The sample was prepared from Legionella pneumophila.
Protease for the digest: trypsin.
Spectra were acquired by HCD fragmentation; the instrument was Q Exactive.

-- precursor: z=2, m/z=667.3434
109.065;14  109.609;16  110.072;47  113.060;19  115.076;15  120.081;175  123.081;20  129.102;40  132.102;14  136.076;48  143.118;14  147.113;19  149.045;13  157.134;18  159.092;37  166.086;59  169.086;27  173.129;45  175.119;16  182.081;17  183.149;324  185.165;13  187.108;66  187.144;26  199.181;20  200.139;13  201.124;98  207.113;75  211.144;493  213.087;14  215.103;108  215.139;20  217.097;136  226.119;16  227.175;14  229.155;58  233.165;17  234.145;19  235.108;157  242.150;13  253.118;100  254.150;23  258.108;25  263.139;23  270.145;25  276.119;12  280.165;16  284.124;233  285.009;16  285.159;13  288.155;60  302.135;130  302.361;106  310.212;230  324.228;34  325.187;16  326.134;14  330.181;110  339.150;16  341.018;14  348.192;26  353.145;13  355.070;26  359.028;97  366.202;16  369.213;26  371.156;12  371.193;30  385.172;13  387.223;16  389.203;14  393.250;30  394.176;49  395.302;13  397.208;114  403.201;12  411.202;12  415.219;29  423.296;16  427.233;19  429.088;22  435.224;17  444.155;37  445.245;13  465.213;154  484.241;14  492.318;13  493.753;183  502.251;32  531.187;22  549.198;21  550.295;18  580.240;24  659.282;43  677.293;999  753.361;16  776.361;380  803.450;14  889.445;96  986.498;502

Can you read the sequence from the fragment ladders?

The neutral mass is 1332.672 Da for the 2+ precursor at m/z 667.3434.

y series, read from the C-terminus, starting from water plus a proton (19.018):
y1 147.113: +128.095 = K
y2 234.145: +87.032 = S
y3 394.176: +160.031 = C(+57.02)
y4 465.213: +71.037 = A
y5 580.240: +115.027 = D
y6 677.293: +97.053 = P
y7 776.361: +99.068 = V
y8 889.445: +113.084 = L/I
y9 986.498: +97.053 = P
Going from the last y ion to the whole peptide (MH+): 347.18 = a gap of unknown composition

The b-ion series, read from the N-terminus, with a start of 1.007 (one proton):
b2 235.108: +234.101 = a gap that fits A + Y, or F + S, or H + P (order open)
b3 348.192: +113.084 = L/I
b4 445.245: +97.053 = P

From these steps alone: (234.101 Da)LPLVPDAC[Carbamidomethyl]SK. Leu and Ile weigh the same, so both are written L.

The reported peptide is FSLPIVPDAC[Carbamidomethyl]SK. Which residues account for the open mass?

FS accounts for the 234.101 gap (calc. 234.100).
Peptide mass: 1332.675 Da (calculated).

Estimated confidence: very strong, 99%
Assignments: 147.113 (y1), 234.145 (y2), 394.176 (y3), 465.213 (y4), 580.240 (y5), 677.293 (y6), 339.150 (y6(2+)), 776.361 (y7), 889.445 (y8), 986.498 (y9), 493.753 (y9(2+)), 550.295 (y10(2+)), 235.108 (b2), 348.192 (b3), 445.245 (b4), 129.102 (y1-H2O), 659.282 (y6-H2O), 217.097 (b2-H2O), 330.181 (b3-H2O), 427.233 (b4-H2O), 207.113 (a2), 173.129 (int SL-CO), 183.149 (int LP-CO), 201.124 (int SL), 211.144 (int LP), 213.087 (int PD), 284.124 (int PDA), 310.212 (int PIV), 324.228 (int LPI), 423.296 (int LPIV), 444.155 (int PDAC[Carbamidomethyl]), 531.187 (int PDAC[Carbamidomethyl]S), 120.081 (immonium F)